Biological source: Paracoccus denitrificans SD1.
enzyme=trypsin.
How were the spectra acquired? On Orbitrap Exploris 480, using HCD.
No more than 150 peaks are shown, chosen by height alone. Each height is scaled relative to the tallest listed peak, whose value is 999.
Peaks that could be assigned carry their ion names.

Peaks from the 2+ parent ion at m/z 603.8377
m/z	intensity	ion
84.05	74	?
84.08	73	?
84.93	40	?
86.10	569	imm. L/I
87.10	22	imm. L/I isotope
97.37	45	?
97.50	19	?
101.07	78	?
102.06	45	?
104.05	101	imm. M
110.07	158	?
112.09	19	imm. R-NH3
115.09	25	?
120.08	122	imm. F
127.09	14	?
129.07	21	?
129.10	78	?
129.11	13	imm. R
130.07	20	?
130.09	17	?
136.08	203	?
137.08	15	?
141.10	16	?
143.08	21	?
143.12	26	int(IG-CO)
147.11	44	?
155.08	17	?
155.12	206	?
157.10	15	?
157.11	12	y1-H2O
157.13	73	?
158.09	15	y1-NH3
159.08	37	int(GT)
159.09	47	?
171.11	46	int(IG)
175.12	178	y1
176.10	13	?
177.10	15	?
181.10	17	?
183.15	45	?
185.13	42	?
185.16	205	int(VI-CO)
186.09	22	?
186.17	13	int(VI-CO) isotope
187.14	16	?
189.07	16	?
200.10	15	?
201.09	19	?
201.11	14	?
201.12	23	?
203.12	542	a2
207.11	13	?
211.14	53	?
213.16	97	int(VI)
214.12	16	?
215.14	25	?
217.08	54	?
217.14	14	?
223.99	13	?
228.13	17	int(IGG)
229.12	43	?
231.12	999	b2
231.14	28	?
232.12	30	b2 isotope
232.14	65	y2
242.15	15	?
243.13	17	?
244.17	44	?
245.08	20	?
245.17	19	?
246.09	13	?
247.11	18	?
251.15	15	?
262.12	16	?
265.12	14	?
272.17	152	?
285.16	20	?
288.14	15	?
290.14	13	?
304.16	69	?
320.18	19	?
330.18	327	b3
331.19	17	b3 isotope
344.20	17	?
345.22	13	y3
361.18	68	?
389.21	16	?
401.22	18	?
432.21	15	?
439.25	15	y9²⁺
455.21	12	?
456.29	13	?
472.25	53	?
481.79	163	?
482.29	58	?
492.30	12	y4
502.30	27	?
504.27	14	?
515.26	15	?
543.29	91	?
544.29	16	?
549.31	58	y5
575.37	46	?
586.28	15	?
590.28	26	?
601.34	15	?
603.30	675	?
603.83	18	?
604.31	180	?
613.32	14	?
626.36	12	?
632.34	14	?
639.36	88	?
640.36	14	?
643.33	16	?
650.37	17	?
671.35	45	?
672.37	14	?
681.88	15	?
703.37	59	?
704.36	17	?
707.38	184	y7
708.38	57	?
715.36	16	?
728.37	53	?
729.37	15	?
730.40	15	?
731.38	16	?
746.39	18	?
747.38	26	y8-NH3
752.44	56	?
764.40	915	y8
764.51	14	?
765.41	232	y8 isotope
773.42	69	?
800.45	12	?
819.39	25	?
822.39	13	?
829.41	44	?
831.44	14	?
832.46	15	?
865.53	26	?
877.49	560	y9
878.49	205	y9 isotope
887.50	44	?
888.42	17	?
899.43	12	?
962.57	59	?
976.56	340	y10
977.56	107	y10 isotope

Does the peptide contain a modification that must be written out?
Modifications to report: none.

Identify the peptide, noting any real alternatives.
{"VMVIGGTGFIGR": "firm"}

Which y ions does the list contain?
y1, y2, y3, y4, y5, y7, y8, y9 and y10.

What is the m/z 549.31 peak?
That's y5 at m/z 549.31, in other words the last 5 residues (GFIGR), charge 1+.